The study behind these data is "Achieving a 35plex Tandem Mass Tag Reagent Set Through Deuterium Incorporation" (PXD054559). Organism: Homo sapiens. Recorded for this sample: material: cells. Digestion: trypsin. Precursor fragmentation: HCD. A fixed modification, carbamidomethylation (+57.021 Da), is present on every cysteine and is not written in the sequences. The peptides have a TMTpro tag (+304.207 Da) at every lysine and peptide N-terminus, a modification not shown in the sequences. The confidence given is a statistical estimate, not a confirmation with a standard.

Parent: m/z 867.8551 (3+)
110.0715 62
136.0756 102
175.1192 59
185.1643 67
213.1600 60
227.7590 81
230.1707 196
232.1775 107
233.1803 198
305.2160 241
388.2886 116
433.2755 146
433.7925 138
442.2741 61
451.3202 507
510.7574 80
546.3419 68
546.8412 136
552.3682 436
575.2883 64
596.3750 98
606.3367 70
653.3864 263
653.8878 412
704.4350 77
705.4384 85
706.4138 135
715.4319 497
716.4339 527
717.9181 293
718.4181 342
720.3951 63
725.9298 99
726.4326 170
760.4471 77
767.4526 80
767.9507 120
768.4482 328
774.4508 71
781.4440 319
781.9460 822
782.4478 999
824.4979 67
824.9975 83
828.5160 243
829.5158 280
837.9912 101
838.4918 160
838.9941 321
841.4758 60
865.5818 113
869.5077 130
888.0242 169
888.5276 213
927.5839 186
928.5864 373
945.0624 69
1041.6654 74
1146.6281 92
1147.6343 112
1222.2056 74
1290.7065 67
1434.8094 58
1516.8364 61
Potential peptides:
#1 QKPEVDQQIVIYTK [99%]
Modified residues: only the fixed ones | Elemental formula: C100[13C]21H200N22[15N]6O33 | Mass error: +2.9 ppm | Intensity explained: 35% | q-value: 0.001
Labelled peaks:
451.32	y1
715.43	y3
552.37	y2
653.89	b6++ isotope
838.99	b9++ 2nd isotope
781.44	b8++
653.39	b6++
828.52	y4
305.22	intact tag
927.58	y5
838.49	b9++ isotope
433.28	b1
706.41	y9++
865.58	b2
136.08	imm(Y)
837.99	b9++
546.34	b4++